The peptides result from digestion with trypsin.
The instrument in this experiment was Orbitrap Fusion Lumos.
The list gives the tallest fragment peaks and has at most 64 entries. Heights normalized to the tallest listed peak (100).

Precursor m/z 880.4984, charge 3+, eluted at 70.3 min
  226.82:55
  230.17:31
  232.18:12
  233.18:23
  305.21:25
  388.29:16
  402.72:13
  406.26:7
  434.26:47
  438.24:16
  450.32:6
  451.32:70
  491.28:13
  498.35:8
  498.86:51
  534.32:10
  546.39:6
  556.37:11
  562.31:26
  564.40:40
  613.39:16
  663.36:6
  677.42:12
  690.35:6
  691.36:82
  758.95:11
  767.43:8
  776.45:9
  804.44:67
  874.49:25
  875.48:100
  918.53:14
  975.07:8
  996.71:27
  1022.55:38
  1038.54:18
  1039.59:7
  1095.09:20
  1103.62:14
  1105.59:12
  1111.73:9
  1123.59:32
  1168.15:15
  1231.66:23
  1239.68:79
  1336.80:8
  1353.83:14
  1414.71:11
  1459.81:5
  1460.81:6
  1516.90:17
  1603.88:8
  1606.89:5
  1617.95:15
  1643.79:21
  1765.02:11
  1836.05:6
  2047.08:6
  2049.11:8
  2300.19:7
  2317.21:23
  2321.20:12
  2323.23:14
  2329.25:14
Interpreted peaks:
451.32,y1 +K[+304.2071]
564.40,y2 +L
996.71,y3 +K[+304.2071]
498.86,y3++
1111.73,y4 +D
556.37,y4++
613.39,y5++ +N
1353.83,y6 +Q
677.42,y6++
1516.90,y7 +Y
758.95,y7++
1617.95,y8 +T
1765.02,y9 +F
1836.05,y10 +A
918.53,y10++
975.07,y11++ +L
1039.59,y12++ +E
1103.62,y14++ +GA
434.26,b1 +[+304.2071]-E
491.28,b2 +G
562.31,b3 +A
691.36,b4 +E
804.44,b5 +L
875.48,b6 +A
1022.55,b7 +F
1123.59,b8 +T
1414.71,b10 +YQ
1643.79,b12 +ND
1038.54,b13++ +K[+304.2071]
1095.09,b14++ +L
546.39,y2-H2O
1336.80,y6-NH3
1105.59,b8-H2O
406.26,a1
534.32,a3
663.36,a4
776.45,a5
874.49,parent-H2O+++
305.21,cleaved tag
Best match: [+304.2071]-EGAELAFTYQNDK[+304.2071]LK[+304.2071] 0.99
PTMs: a TMTpro tag on the N-terminus, a TMTpro tag on K13 and a TMTpro tag on K15
Monoisotopic mass: 2638.4788 Da
Matched intensity: 69%
Bond coverage: 14 of 14
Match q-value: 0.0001
Neutral mass: 2638.473 Da